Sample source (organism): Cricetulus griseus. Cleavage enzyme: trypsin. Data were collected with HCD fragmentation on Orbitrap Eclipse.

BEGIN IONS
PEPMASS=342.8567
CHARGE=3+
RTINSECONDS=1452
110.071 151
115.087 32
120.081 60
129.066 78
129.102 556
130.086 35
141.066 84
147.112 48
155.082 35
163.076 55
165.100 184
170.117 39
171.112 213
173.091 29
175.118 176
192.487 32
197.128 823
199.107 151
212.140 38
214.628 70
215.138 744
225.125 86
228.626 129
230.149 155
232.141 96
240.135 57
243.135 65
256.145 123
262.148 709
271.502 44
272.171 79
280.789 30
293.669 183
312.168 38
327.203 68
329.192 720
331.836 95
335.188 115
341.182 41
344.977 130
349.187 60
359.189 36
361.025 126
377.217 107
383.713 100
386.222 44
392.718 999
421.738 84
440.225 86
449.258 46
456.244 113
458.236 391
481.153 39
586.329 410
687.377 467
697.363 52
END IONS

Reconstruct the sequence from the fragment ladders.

Since the precursor at m/z 342.8567 has charge 3+, its neutral mass is 1025.548 Da.

y ladder as read from the C-terminus, with water plus a proton (19.018) as the base:
y1 175.118: +156.100 = R
y2 232.141: +57.023 = G
y3 329.192: +97.051 = P
y4 458.236: +129.044 = E
y5 586.329: +128.093 = K
y6 687.377: +101.048 = T
Delta (MH+ - last y): 339.18 = an open gap

Result: (339.18 Da)TKEPGR, incomplete where a mass is shown.

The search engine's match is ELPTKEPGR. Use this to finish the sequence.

ELP weighs 339.179, for the gap of 339.18.
Its calculated mass is 1025.551 Da, and the precursor gives 1025.548.

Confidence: 0.99
Identified fragments:
175.118 y(1)
232.141 y(2)
329.192 y(3)
165.100 y(3)(2+)
458.236 y(4)
586.329 y(5)
293.669 y(5)(2+)
687.377 y(6)
392.718 y(7)(2+)
262.148 y(7)(3+)
449.258 y(8)(2+)
243.135 b(2)
312.168 y(3)-NH3
440.225 y(4)-H2O
335.188 y(6)-H2O(2+)
383.713 y(7)-H2O(2+)
225.125 b(2)-H2O
341.182 b(6)-NH3(2+)
215.138 a(2)
155.082 internal-PG
171.112 internal-PT-CO
199.107 internal-PT
212.140 internal-TK-H2O
230.149 internal-TK
327.203 internal-PTK
359.189 internal-TKE
456.244 internal-PTKE